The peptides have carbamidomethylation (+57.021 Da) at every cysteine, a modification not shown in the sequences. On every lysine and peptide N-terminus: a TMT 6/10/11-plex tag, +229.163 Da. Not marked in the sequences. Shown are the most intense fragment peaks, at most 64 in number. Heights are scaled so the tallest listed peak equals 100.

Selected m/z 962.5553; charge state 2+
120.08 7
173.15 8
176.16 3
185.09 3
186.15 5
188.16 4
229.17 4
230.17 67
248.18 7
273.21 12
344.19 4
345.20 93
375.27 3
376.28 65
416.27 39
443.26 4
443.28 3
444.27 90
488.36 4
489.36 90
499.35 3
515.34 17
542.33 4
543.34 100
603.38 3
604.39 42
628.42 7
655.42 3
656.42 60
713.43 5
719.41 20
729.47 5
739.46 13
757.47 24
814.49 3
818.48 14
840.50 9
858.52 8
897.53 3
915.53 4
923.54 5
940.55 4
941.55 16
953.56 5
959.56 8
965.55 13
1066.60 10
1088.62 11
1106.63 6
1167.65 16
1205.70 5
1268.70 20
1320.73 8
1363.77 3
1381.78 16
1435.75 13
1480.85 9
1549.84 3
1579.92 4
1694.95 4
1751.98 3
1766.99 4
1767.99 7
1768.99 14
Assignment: DVVLTTTFVDDIK (high)
Mods: only the fixed ones
Theoretical neutral mass: 1923.0970 Da
Error: -0.5 ppm
Bonds covered: 12 of 12
From protein: Complement component C9 (C9, P02748)
Position in protein: 312-324
Taxon: Homo sapiens
Precursor neutral mass: 1923.096 Da
Residues the ladder does not order: none
Labelled peaks:
immonium F	120.08
tag ion	230.17
b_1	345.20
y_1	376.28
a_2	416.27
b_2	444.27
y_2	489.36
a_3	515.34
b_3	543.34
y_3	604.39
a_4	628.42
b_4	656.42
y_4	719.41
a_5	729.47
b_5-H2O	739.46
b_5	757.47
y_5	818.48
b_6-H2O	840.50
b_6	858.52
b_7-H2O	941.55
prec-H2O^2+	953.56
b_7	959.56
y_6	965.55
y_7	1066.60
b_8-H2O	1088.62
b_8	1106.63
y_8	1167.65
b_9	1205.70
y_9	1268.70
b_10	1320.73
y_10-H2O	1363.77
y_10	1381.78
b_11	1435.75
y_11	1480.85
y_12	1579.92

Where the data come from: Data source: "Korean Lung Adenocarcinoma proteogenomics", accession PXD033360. Species sampled: Homo sapiens. Experimental condition: material: lung tissue; clinical group: never-smoker lung adenocarcinoma without EGFR or ALK alteration; extract: tryptic peptides, high-pH reversed-phase fraction, global proteome; fraction: 17. Proteolysis was carried out with trypsin. Acquired on Q Exactive with HCD.